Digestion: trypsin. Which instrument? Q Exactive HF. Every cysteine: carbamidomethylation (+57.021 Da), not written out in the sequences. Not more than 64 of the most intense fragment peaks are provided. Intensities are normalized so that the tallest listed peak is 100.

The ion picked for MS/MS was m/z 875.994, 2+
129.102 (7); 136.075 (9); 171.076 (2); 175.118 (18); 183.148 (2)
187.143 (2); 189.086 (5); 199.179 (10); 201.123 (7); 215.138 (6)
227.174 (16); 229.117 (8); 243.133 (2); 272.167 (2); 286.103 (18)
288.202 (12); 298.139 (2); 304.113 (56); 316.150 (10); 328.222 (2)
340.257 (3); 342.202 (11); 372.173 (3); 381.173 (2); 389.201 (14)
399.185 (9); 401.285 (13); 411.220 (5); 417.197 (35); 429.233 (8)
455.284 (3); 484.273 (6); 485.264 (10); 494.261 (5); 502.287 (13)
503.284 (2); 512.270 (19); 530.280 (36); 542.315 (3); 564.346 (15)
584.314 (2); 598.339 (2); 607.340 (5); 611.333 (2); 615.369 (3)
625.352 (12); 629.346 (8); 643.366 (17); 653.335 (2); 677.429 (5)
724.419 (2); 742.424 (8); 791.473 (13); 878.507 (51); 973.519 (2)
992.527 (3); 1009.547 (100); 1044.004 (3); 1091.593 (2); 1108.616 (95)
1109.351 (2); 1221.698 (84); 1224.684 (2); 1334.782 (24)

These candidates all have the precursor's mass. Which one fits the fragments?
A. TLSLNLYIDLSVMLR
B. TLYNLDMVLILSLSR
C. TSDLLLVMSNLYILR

Option: C; peptide: TSDLLLVMSNLYILR. Matched fragment ions of the b and y series: 3 for A, 2 for B and 16 for C.

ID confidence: confident, 99%
Annotation: y1 +R (175.118) | y2 +L (288.202) | y3 +I (401.285) | y4 +Y (564.346) | y5 +L (677.429) | y6 +N (791.473) | y7 +S (878.507) | y8 +M (1009.547) | y9 +V (1108.616) | y10 +L (1221.698) | y11 +L (1334.782) | b2 +TS (189.086) | b3 +D (304.113) | b4 +L (417.197) | b5 +L (530.280) | b6 +L (643.366) | y8-NH3 (992.527) | y9-NH3 (1091.593) | b2-H2O (171.076) | b3-H2O (286.103) | b4-H2O (399.185) | b5-H2O (512.270) | b6-H2O (625.352) | b7-H2O (724.419) | a4 (389.201) | a5 (502.287) | a6 (615.369) | int(LL-CO) (199.179) | int(DL-CO) (201.123) | int(LL) (227.174) | int(DL) (229.117) | int(SDL-H2O) (298.139) | int(SDL) (316.150) | int(LLL) (340.257) | int(DLL) (342.202) | int(SDLL) (429.233) | int(DLLL) (455.284) | immonium Y (136.075)